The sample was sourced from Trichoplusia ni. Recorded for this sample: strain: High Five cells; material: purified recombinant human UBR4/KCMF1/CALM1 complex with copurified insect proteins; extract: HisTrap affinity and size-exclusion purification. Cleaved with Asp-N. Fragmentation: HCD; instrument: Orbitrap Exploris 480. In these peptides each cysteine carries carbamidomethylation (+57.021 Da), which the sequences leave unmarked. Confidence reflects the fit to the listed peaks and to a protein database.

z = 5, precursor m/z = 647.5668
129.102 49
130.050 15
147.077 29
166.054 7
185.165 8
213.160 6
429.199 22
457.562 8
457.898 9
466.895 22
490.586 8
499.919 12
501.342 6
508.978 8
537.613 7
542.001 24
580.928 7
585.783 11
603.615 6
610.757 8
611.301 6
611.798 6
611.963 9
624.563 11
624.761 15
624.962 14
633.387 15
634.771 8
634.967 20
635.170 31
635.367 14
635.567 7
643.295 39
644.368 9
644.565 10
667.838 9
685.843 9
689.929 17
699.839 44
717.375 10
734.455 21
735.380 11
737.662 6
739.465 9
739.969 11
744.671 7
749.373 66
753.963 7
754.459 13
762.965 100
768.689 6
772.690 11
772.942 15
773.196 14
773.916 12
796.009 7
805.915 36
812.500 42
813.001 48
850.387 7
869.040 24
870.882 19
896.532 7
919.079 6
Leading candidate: DAKM(+15.99)DKSQIHDIVLVGGSTRIPKVQKLLQ 90%
Modified residues: oxidation on M4 | Formula: C141H245N41O43S | Explained intensity: 67% | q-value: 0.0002 | Species: Trichoplusia ni | Stretches of unproven order: A2-H10, G17-Q25, K26-L28
Peak labels:
  130.05 y(1)-NH3
  147.08 y(1)
  185.17 internal-IV-CO
  213.16 internal-IV
  429.20 b(11)³⁺
  466.90 b(12)³⁺
  499.92 b(13)³⁺
  501.34 y(4)
  508.98 y(14)³⁺
  537.61 b(14)³⁺
  542.00 y(15)³⁺
  585.78 b(10)²⁺
  624.56 y(28)⁵⁺
  624.76 y(28)⁵⁺ isotope
  624.96 y(28)⁵⁺ 2nd isotope
  634.77 parent-CH4SO⁵⁺
  634.97 parent-CH4SO⁵⁺ isotope
  635.17 parent-CH4SO⁵⁺ 2nd isotope
  635.37 parent-CH4SO⁵⁺ 3rd isotope
  643.30 b(11)²⁺
  699.84 b(12)²⁺
  734.46 y(13)²⁺
  749.37 b(13)²⁺
  753.96 y(14)-H2O²⁺
  754.46 y(14)-NH3²⁺
  762.97 y(14)²⁺
  805.92 b(14)²⁺
  812.50 y(15)²⁺
  813.00 y(15)²⁺ isotope
  869.04 y(16)²⁺